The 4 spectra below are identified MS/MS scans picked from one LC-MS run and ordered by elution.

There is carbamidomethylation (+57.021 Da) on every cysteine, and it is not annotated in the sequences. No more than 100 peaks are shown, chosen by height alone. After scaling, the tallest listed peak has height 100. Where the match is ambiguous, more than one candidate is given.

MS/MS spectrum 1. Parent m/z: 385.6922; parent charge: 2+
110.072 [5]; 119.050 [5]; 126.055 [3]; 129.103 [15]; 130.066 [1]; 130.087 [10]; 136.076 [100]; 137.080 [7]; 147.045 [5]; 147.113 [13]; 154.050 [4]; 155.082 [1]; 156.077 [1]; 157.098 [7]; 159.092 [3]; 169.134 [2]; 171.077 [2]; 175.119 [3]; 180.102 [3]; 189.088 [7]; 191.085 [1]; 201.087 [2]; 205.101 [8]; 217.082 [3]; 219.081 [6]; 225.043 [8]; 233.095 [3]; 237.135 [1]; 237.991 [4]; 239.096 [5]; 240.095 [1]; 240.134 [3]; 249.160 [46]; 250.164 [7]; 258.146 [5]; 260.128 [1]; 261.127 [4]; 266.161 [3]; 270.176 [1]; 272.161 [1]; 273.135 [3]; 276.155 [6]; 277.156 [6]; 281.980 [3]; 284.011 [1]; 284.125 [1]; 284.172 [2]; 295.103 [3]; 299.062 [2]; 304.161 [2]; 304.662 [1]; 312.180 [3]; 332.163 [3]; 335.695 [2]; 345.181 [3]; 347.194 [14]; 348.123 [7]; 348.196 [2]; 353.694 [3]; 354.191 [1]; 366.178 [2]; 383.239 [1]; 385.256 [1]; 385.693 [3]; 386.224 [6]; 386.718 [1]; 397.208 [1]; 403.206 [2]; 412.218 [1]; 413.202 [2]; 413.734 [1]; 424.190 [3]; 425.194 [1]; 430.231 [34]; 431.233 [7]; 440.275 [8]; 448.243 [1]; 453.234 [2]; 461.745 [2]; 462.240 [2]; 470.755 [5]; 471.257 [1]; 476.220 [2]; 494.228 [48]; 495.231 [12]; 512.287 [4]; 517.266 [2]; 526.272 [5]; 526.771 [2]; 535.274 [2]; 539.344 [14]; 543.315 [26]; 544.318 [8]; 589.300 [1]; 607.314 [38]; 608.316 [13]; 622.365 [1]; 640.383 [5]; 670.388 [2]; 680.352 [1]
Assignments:
147.113: y1 +K
276.155: y2 +E
347.194: y3 +A
494.228: y4 +M(+15.99)
607.314: y5 +L
304.161: y5(2+)
277.156: b2 +YL
424.190: b3 +M(+15.99)
129.103: y1-18
130.087: y1-17
258.146: y2-18
430.231: y4-64
476.220: y4-18
543.315: y5-64
589.300: y5-18
272.161: y5-64(2+)
431.233: b4-64
249.160: a2
353.694: precursor-64(2+)
385.693: precursor(2+)
191.085: internal M(+15.99)A-28
201.087: internal AE
219.081: internal M(+15.99)A
261.127: internal LM(+15.99)
332.163: internal LM(+15.99)A
348.123: internal M(+15.99)AE
136.076: imm(Y)
137.080: imm(Y) isotope
250.164: a2 isotope
304.662: y5(2+) isotope
348.196: y3 isotope
425.194: b3 isotope
495.231: y4 isotope
544.318: y5-64 isotope
608.316: y5 isotope
Candidate peptides: {"YLM(+15.99)AEK": 0.98}
Protein's organism: Homo sapiens

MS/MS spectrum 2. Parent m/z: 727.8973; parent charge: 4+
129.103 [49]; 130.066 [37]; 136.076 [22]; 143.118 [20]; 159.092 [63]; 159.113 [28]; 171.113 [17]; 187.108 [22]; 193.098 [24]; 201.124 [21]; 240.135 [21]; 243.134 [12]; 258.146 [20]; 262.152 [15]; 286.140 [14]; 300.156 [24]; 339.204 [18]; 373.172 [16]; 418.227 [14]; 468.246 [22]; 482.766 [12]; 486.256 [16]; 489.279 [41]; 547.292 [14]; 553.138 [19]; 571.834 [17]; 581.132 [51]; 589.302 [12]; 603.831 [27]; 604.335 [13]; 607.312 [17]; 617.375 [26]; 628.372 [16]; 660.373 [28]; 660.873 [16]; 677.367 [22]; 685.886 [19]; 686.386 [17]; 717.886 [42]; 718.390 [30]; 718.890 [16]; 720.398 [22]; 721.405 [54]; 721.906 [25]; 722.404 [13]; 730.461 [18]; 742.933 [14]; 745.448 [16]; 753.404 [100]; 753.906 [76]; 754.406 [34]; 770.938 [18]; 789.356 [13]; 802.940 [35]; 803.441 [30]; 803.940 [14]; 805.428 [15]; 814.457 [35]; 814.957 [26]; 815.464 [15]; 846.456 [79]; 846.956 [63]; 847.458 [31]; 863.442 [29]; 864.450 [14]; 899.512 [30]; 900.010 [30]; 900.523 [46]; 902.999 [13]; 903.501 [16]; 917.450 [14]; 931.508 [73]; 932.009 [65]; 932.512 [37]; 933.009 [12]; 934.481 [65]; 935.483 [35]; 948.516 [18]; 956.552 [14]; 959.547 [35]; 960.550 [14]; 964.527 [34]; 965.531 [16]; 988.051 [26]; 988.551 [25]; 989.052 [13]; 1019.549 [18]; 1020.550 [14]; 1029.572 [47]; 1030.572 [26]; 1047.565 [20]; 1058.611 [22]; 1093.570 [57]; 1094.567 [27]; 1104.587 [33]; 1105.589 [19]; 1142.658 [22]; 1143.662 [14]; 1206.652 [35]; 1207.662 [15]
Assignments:
262.152: y2 +SR
489.279: y4 +NL
617.375: y5 +K
730.461: y6 +L
964.527: y8 +SM(+15.99)
482.766: y8(2+)
1093.570: y9 +E
547.292: y9(2+)
1206.652: y10 +I
603.831: y10(2+)
660.373: y11(2+) +L
717.886: y12(2+) +D
753.404: y13(2+) +A
802.940: y14(2+) +V
846.456: y15(2+) +S
902.999: y16(2+) +L
931.508: y17(2+) +G
988.051: y18(2+) +I
677.367: b6
863.442: b7 +W
934.481: b8 +A
1047.565: b9 +I
1104.587: b10 +G
900.523: y8-64
1029.572: y9-64
1142.658: y10-64
571.834: y10-64(2+)
628.372: y11-64(2+)
685.886: y12-64(2+)
721.405: y13-64(2+)
770.938: y14-64(2+)
814.457: y15-64(2+)
899.512: y17-64(2+)
917.450: b8-17
143.118: internal IG-28
159.113: internal SV-28
171.113: internal IG
187.108: internal SV
201.124: internal LS
240.135: internal GLS-18
243.134: internal IE
258.146: internal GLS
286.140: internal VAD
300.156: internal ADL
373.172: internal SVAD
136.076: imm(Y)
159.092: imm(W)
604.335: y10(2+) isotope
660.873: y11(2+) isotope
686.386: y12-64(2+) isotope
718.390: y12(2+) isotope
718.890: y12(2+) 2nd isotope
721.906: y13-64(2+) isotope
722.404: y13-64(2+) 2nd isotope
753.906: y13(2+) isotope
754.406: y13(2+) 2nd isotope
803.441: y14(2+) isotope
803.940: y14(2+) 2nd isotope
814.957: y15-64(2+) isotope
815.464: y15-64(2+) 2nd isotope
846.956: y15(2+) isotope
847.458: y15(2+) 2nd isotope
864.450: b7 isotope
900.010: y17-64(2+) isotope
903.501: y16(2+) isotope
932.009: y17(2+) isotope
932.512: y17(2+) 2nd isotope
933.009: y17(2+) 3rd isotope
935.483: b8 isotope
965.531: y8 isotope
988.551: y18(2+) isotope
989.052: y18(2+) 2nd isotope
1030.572: y9-64 isotope
1094.567: y9 isotope
1105.589: b10 isotope
1143.662: y10-64 isotope
1207.662: y10 isotope
Candidate peptides: {"LKGYTNWAIGLSVADLIESM(+15.99)LKNLSR": 0.99}
Protein's organism: Homo sapiens

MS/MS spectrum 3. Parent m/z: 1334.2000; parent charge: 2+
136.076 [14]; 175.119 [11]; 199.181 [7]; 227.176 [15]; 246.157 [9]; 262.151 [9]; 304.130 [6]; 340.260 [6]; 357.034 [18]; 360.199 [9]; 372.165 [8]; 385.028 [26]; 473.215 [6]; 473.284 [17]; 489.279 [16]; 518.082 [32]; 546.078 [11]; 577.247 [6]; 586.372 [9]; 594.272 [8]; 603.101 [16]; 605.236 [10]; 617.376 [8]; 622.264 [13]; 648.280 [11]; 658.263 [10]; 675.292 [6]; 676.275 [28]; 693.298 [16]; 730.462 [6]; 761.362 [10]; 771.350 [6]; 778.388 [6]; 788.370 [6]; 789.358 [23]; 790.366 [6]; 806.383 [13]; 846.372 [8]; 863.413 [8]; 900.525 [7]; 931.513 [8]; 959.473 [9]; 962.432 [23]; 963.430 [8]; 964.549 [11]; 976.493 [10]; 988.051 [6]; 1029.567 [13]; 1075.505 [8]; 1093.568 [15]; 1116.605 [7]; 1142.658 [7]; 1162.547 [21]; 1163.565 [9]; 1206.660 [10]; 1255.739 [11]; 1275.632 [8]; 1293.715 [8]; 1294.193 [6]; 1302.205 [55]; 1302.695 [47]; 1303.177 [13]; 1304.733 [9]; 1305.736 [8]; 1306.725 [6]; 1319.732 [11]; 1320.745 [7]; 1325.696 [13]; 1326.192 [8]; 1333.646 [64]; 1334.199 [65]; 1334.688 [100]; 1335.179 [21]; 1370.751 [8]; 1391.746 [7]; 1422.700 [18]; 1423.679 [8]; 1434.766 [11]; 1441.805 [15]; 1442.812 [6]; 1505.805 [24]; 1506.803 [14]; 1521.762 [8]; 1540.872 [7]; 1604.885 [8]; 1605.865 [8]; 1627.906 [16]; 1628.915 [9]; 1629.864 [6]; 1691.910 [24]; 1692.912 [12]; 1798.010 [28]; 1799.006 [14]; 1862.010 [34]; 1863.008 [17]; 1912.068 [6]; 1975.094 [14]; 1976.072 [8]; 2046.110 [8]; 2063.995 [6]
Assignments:
175.119: y1 +R
262.151: y2 +S
489.279: y4 +NL
617.376: y5 +K
730.462: y6 +L
1093.568: y9 +ESM(+15.99)
1206.660: y10 +I
1319.732: y11 +L
1434.766: y12 +D
1505.805: y13 +A
1604.885: y14 +V
1691.910: y15 +S
1862.010: y17 +GL
931.513: y17(2+)
1975.094: y18 +I
988.051: y18(2+)
2046.110: y19 +A
1116.605: y20(2+) +W
622.264: b5
693.298: b6 +A
806.383: b7 +I
863.413: b8 +G
976.493: b9 +L
900.525: y8-64
1029.567: y9-64
1142.658: y10-64
1255.739: y11-64
1441.805: y13-64
1540.872: y14-64
1627.906: y15-64
1798.010: y17-64
304.130: b3-18
605.236: b5-17
675.292: b6-18
676.275: b6-17
788.370: b7-18
789.358: b7-17
846.372: b8-17
959.473: b9-17
594.272: a5
778.388: a7
1302.205: precursor-64(2+)
1325.696: precursor-17(2+)
1334.199: precursor(2+)
199.181: internal LI-28
227.176: internal LI
372.165: internal NWA
473.215: internal TNWA
136.076: imm(Y)
790.366: b7-17 isotope
1302.695: precursor-64(2+) isotope
1320.745: y11 isotope
1326.192: precursor-17(2+) isotope
1442.812: y13-64 isotope
1506.803: y13 isotope
1628.915: y15-64 isotope
1692.912: y15 isotope
1799.006: y17-64 isotope
1863.008: y17 isotope
Candidate peptides: {"GYTNWAIGLSVADLIESM(+15.99)LKNLSR": 0.99}
Protein's organism: Homo sapiens

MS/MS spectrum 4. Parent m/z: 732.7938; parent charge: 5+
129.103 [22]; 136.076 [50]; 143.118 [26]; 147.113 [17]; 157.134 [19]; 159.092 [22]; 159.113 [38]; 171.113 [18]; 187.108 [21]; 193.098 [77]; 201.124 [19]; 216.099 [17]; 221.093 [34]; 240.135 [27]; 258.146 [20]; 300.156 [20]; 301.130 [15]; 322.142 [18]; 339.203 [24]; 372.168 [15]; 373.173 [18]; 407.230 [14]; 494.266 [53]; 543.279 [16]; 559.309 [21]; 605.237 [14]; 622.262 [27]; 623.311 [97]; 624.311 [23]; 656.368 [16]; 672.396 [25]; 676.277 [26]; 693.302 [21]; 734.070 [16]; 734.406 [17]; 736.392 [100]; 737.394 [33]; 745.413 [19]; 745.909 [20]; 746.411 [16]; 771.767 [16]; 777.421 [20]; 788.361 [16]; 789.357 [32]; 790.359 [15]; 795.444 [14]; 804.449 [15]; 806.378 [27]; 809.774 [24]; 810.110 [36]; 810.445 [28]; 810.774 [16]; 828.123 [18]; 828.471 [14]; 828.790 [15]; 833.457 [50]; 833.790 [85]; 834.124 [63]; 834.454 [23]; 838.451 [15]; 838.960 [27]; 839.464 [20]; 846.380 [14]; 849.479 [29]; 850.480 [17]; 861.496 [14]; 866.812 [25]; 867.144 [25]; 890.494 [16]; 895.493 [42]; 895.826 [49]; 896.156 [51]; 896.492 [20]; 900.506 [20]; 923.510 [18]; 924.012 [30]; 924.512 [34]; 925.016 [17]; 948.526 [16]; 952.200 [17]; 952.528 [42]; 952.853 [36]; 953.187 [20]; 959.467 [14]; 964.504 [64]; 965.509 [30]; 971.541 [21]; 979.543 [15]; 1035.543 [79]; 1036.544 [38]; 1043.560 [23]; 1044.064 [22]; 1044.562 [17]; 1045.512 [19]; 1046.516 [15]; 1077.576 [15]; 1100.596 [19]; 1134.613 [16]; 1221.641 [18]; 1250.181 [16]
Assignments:
147.113: y1 +K
494.266: y4 +TM(+15.99)V
777.421: y7 +PVS
1043.560: y18(2+)
809.774: y21(3+) +DLI
833.457: y22(3+) +A
895.493: y24(3+) +SV
952.200: y26(3+) +GL
221.093: b2 +GY
322.142: b3 +T
622.262: b5 +NW
693.302: b6 +A
806.378: b7 +I
129.103: y1-18
850.480: y8-64
804.449: y14-18(2+)
861.496: y15-17(2+)
605.237: b5-17
676.277: b6-17
788.361: b7-18
789.357: b7-17
846.380: b8-17
959.467: b9-17
1045.512: b10-18
193.098: a2
240.135: internal GLS-18
258.146: internal GLS
300.156: internal ADL
372.168: internal NWA
373.173: internal SVAD
136.076: imm(Y)
159.092: imm(W)
790.359: b7-17 isotope
810.110: y21(3+) isotope
810.445: y21(3+) 2nd isotope
810.774: y21(3+) 3rd isotope
833.790: y22(3+) isotope
834.124: y22(3+) 2nd isotope
834.454: y22(3+) 3rd isotope
895.826: y24(3+) isotope
896.156: y24(3+) 2nd isotope
896.492: y24(3+) 3rd isotope
952.528: y26(3+) isotope
1044.064: y18(2+) isotope
1044.562: y18(2+) 2nd isotope
1046.516: b10-18 isotope
Candidate peptides: {"GYTNWAIGLSVADLIESMLKNLSRIHPVSTM(+15.99)VK": 0.98}
Protein's organism: Homo sapiens

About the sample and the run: Biological source: Homo sapiens. Protein cleavage by trypsin. MS2 fragmentation method: HCD.